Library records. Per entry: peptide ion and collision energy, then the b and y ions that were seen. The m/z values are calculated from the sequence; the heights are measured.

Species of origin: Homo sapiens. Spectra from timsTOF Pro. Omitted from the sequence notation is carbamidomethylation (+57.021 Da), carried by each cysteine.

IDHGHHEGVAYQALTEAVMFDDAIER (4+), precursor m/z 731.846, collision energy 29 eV
304.16 63 y2
433.21 67 y7(2+)
488.28 55 y4
491.73 52 b9(2+)
498.73 46 y8(2+)
527.25 53 b10(2+)
583.78 81 y10(2+)
603.31 39 y5
608.78 56 b11(2+)
672.81 47 b12(2+)
698.82 80 y12(2+)
708.33 65 b13(2+)
718.34 79 y6
764.87 52 b14(2+)
815.39 63 b15(2+)
826.36 62 b7
865.41 100 y7
879.91 69 b16(2+)
915.43 56 b17(2+)
964.97 49 b18(2+)
996.45 56 y8
1030.49 44 b19(2+)
1095.51 23 y9
1166.55 45 y10
1295.59 24 y11

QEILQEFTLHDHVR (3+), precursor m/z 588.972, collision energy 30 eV
258.11 71 b2
274.19 42 y2
411.25 95 y3
439.24 70 y7(2+)
512.77 100 y8(2+)
526.27 64 y4
577.29 95 y9(2+)
641.32 72 y10(2+)
663.33 56 y5
697.86 66 y11(2+)
741.38 31 b6
754.40 43 y12(2+)
776.42 30 y6
877.46 94 y7
1024.53 64 y8
1153.57 42 y9

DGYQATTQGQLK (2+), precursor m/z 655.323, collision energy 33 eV
336.12 44 b3
388.26 85 y3
445.28 46 y4
464.18 50 b4
573.34 43 y5
674.38 58 y6
737.31 44 b7
775.43 44 y7
846.47 100 y8
974.53 50 y9

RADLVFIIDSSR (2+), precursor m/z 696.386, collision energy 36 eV
343.17 86 b3
349.18 100 y3
702.39 77 b6
815.48 77 b7
928.56 64 b8
1043.59 87 b9
1049.60 90 y9
1130.62 43 b10

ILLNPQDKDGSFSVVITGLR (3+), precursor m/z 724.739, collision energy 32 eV
340.26 53 b3
446.27 31 y4
454.30 25 b4
496.30 61 y9(2+)
559.36 71 y5
658.42 100 y6
679.41 4 b6
747.40 35 y14(2+)
757.49 38 y7
794.44 33 b7
811.43 42 y15(2+)
844.53 40 y8
859.96 39 y16(2+)
916.98 63 y17(2+)
973.52 96 y18(2+)
991.59 76 y9
1030.06 43 y19(2+)
1037.56 21 b9
1135.65 10 y11
1250.67 42 y12

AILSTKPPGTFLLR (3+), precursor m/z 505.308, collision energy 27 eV
450.77 34 y8(2+)
514.82 67 y9(2+)
608.86 14 y11(2+)
649.40 27 y5
665.40 54 y12(2+)
706.42 27 y6
803.48 31 y7
900.53 100 y8

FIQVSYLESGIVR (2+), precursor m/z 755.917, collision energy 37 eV
389.22 100 b3
444.29 57 y4
488.29 26 b4
531.32 43 y5
575.32 28 b5
660.37 62 y6
738.38 40 b6
773.45 56 y7
851.47 55 b7
936.51 44 y8
1023.55 45 y9
1122.62 27 y10
1124.56 38 b10
1250.67 43 y11
1363.76 23 y12

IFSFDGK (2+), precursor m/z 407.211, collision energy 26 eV
204.13 15 y2
319.16 100 y3
466.23 29 y4
553.26 91 y5
700.33 54 y6

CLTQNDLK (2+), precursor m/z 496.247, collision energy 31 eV
260.20 51 y2
274.12 34 b2
375.17 34 b3
375.22 67 y3
489.27 30 y4
617.33 27 y5
718.37 100 y6
831.46 54 y7

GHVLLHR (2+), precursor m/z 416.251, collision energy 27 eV
195.09 10 b2
294.16 12 b3
312.18 12 y2
407.24 12 b4
425.26 31 y3
520.32 7 b5
538.35 93 y4
637.41 100 y5

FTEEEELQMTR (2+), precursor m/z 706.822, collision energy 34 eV
378.17 75 b3
407.21 44 y3
507.21 43 b4
535.27 100 y4
636.25 45 b5
648.35 73 y5
765.29 54 b6
777.39 49 y6
906.43 90 y7
1035.48 50 y8
1137.48 6 b9
1164.52 32 y9
1265.57 37 y10

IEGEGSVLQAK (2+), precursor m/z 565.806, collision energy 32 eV
218.15 5 y2
243.13 7 b2
300.16 9 b3
346.21 9 y3
429.20 4 b4
459.29 19 y4
486.22 2 b5
558.36 15 y5
573.25 3 b6
645.39 10 y6
672.32 3 b7
702.41 34 y7
785.40 4 b8
831.46 5 y8
888.48 100 y9
913.46 1 b9
984.50 2 b10
1017.52 30 y10